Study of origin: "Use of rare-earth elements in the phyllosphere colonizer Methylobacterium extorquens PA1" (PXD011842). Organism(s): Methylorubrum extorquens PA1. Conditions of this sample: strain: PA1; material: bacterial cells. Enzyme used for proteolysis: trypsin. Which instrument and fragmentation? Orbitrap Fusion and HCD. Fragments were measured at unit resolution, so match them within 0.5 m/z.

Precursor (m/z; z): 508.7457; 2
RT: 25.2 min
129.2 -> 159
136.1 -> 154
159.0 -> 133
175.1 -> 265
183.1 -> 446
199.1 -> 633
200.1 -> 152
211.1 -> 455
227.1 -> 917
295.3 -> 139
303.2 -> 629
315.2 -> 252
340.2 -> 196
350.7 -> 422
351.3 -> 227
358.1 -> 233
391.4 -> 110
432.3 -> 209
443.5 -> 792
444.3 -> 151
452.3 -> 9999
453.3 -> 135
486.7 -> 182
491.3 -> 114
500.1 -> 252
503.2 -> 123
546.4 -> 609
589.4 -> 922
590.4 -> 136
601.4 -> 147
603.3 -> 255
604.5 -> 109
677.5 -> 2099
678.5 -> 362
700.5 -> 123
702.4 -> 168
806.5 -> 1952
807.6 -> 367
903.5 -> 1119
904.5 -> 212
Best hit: IPEMNEQR
Posterior probability: 99%
PTMs: none
Calculated mass: 1015.4757 Da
Mass error: +1.1 ppm
Intensity explained: 72%
Cleavages seen: 7 of 7
Taxon: Methylorubrum extorquens
Measured neutral mass: 1015.477 Da
Stretches of unproven order: none
Marked peaks: y(1) (175.1), a(2) (183.1), b(2) (211.1), y(2) (303.2), y(3) (432.3), y(7)^2 (452.3), y(4) (546.4), y(5) (677.5), y(5) isotope (678.5), y(6) (806.5), y(6) isotope (807.6), y(7) (903.5), y(7) isotope (904.5)